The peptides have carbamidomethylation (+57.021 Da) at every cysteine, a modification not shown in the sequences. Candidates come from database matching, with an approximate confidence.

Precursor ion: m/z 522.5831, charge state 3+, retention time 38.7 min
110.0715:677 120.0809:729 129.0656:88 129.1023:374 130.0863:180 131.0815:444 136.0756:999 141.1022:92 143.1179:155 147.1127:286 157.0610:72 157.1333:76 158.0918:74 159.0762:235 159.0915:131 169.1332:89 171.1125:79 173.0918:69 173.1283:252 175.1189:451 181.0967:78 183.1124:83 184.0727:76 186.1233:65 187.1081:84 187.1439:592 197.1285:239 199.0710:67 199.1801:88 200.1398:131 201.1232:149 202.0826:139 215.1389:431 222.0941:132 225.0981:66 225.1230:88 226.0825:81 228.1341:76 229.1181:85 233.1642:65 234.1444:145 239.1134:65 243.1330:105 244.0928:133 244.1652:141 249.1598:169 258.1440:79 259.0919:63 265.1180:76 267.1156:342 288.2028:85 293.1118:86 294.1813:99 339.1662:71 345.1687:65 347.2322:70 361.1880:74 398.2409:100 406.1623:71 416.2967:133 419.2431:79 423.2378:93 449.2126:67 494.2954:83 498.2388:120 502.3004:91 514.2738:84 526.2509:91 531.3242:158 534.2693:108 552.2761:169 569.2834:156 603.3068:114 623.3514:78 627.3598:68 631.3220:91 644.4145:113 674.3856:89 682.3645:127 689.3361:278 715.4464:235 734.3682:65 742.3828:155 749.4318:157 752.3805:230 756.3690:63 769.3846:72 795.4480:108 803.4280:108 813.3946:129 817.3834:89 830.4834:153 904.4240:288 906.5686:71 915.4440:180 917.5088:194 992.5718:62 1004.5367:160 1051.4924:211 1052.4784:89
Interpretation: SAENLFSQHETFR (99%)
Mods: none; Formula: C68H100N20O23; Calculated mass: 1564.7270 Da; Precursor mass error: +0.3 ppm; Intensity explained: 25%; Bonds covered: 7 of 12
Peak identities: y1 = 175.1189, y3 = 423.2378, y4 = 552.2761, y5 = 689.3361, y5(2+) = 345.1687, y7 = 904.4240, y8 = 1051.4924, y8(2+) = 526.2509, b2 = 159.0762, y1-17 = 158.0918, y4-18 = 534.2693, a2 = 131.0815, H immonium = 110.0715, F immonium = 120.0809

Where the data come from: The sample analysed here came from Ovis aries. Recorded for this sample: strain: hair sheep. The enzyme used for digestion was trypsin. For these measurements the instrument was Q Exactive Plus.